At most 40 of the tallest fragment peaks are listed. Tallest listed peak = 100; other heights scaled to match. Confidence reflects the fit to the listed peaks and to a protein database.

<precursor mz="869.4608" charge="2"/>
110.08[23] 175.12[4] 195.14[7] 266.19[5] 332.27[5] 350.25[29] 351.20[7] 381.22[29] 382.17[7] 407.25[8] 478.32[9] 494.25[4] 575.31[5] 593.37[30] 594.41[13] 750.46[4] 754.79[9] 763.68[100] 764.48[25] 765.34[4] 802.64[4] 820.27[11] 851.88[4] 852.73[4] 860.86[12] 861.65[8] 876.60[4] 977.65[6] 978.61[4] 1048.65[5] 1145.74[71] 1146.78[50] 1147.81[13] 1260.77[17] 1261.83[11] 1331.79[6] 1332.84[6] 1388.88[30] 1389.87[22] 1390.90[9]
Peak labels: 175.12 (y1 +R), 876.60 (y8), 977.65 (y9 +T), 1145.74 (y11 +PA), 1260.77 (y12 +D), 1331.79 (y13 +A), 1388.88 (y14 +G), 820.27 (y16²⁺ +LH), 350.25 (b3 +VLH), 407.25 (b4 +G), 478.32 (b5 +A), 593.37 (b6 +D), 381.22 (b8²⁺ +PA), 195.14 (b2-H2O), 332.27 (b3-H2O), 763.68 (y7 or y15²⁺), 860.86 (precursor-H2O²⁺), 110.08 (Imm-H), 351.20 (b3+i), 594.41 (b6+i), 978.61 (y9+i), 1146.78 (y11+i), 1261.83 (y12+i), 1332.84 (y13+i), 1389.87 (y14+i)
Sequences that fit:
- VLHGADPATLTSAELSR - 0.99
PTMs: none | Formula: C74H124N22O26 | Mass error: +0.8 ppm | Bonds covered: 8 of 16 | From protein: Transmembrane protein (TGME49_321590, S8GK59) | Protein positions: 301-317 | Organism: Toxoplasma gondii

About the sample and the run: Sample from Toxoplasma gondii. The proteins had been digested by trypsin. Data were collected on Orbitrap Eclipse. Fragment m/z values are accurate only to about 0.5.